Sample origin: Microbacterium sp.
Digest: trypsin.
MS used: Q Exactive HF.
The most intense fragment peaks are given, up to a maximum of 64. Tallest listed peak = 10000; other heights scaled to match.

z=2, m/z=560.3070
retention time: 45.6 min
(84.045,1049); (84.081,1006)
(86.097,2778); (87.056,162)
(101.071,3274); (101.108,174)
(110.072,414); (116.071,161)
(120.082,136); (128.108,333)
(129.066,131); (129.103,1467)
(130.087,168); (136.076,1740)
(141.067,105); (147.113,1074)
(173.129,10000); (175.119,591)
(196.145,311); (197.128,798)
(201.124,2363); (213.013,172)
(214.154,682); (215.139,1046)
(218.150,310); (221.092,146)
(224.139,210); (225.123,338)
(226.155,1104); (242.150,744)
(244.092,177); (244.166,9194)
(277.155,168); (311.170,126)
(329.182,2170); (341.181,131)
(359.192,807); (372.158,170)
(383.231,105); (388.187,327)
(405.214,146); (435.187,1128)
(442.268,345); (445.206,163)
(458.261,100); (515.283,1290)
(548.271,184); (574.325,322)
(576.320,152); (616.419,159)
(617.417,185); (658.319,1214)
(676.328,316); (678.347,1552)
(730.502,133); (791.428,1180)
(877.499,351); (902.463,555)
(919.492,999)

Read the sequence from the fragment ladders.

The precursor m/z of 560.3070 at charge 2+ translates to a neutral mass of 1118.599 Da.

y fragments, read from the C-terminus, starting with one water and one proton (19.018):
y1 147.113: +128.095 = K
y2 244.166: +97.053 = P
y3 359.192: +115.026 = D
y4 458.261: +99.069 = V
y5 515.283: +57.022 = G
y6 678.347: +163.064 = Y
y7 791.428: +113.081 = L/I
y8 919.492: +128.064 = Q
Intact peptide (MH+) less the final y ion: 200.11 = possibly L/I + S, or T + V

From a start of one proton (1.007), the b ions read from the N-terminal end:
b2 201.124: +200.117 = possibly L/I + S, or T + V
b3 329.182: +128.058 = Q
b4 442.268: +113.086 = L/I

Result: [gap 200.117]QLYGVDPK, incomplete where a mass is shown. L = Leu or Ile.

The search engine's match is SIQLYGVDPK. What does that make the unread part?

SI weighs 200.116, for the gap of 200.117.
Calculated mass 1118.597 Da; observed 1118.599 Da.

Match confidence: 99%
Peak identities: Imm-Q-NH3 = 84.05, Imm-K-NH3 = 84.08, Imm-L/I = 86.10, Imm-Q = 101.07, Imm-K = 101.11, y1-H2O = 129.10, y1-NH3 = 130.09, Imm-Y = 136.08, y1 = 147.11, a2 = 173.13, b2 = 201.12, internal IQ-CO = 214.15, internal YG = 221.09, y2-H2O = 226.16, internal IQ = 242.15, y2 = 244.17, internal LY = 277.16, b3-H2O = 311.17, b3 = 329.18, y3-H2O = 341.18, y3 = 359.19, internal QLY = 405.21, internal YGVD = 435.19, b4 = 442.27, y4 = 458.26, y5 = 515.28, y6 = 678.35, y7 = 791.43, y8-NH3 = 902.46, y8 = 919.49